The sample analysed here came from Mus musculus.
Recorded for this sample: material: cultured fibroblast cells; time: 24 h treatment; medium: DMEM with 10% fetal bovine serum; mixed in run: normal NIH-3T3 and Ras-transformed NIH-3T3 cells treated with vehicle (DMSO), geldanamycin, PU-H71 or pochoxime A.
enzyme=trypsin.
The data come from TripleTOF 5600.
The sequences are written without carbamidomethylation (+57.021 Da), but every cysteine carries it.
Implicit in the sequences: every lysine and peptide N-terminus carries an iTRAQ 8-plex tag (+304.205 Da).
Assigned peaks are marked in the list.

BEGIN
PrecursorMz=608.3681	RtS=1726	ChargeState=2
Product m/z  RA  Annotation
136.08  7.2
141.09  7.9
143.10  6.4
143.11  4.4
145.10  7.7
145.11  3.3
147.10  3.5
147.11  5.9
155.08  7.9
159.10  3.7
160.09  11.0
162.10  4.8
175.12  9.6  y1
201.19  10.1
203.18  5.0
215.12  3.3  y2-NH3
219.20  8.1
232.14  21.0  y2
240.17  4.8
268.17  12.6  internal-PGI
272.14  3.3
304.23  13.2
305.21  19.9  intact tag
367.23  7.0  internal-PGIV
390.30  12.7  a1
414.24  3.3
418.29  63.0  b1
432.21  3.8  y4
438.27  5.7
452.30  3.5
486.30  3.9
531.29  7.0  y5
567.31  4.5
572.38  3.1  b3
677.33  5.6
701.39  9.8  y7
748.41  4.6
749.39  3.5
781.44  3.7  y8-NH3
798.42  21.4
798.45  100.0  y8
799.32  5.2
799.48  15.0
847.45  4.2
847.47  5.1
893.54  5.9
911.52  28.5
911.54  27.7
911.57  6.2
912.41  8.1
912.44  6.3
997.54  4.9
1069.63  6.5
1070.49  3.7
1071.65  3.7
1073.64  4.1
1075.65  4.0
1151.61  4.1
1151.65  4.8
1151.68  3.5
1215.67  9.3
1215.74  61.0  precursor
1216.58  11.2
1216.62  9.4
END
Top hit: LPGIVAEGR
Conf.: 99%
Alternatives: none
Modified residues: only the fixed ones; Elemental formula: C47[13C]7H94N15[15N]O15; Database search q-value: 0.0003; Organism: Bos taurus; Stretches of unproven order: A6-E7